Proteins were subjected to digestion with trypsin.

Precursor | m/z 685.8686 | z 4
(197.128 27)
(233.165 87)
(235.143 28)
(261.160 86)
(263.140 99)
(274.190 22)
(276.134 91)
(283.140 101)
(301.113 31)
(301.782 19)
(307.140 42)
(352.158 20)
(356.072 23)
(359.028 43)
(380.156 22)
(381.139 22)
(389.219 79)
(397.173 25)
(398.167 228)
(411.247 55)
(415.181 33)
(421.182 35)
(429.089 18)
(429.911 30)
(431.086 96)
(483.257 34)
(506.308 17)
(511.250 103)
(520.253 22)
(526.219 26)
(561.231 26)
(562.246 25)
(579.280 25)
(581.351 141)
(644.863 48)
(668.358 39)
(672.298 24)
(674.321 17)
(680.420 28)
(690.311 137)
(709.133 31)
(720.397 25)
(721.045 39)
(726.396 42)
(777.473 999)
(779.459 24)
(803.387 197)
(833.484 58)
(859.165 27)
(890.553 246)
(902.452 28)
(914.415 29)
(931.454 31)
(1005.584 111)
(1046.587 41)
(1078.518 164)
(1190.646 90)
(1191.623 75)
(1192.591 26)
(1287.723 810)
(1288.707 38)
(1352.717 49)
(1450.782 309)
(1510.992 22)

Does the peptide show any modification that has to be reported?
Negative.

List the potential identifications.
IFQPTSEFQIVYPGQDLPVGLHVR
Reliability: 99%

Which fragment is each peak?
274.190: y2, 411.247: y3, 581.351: y5, 680.420: y6, 777.473: y7, 890.553: y8, 1005.584: y9, 1287.723: y12, 429.911: y12+++, 1450.782: y13, 261.160: b2, 389.219: b3, 803.387: b7, 1078.518: b9, 233.165: a2, 197.128: int PV, 235.143: int VY-CO, 263.140: int VY, 276.134: int FQ, 283.140: int PGQ, 301.113: int GQD, 398.167: int PGQD, 415.181: int PTSE, 511.250: int PGQDL, 690.311: int PTSEFQ

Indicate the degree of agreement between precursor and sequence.
Calculated m/z: 685.8669; error: +2.5 ppm.

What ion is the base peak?
The signal at m/z 777.473 corresponds to y7, namely the last 7 residues (PVGLHVR), charge 1+.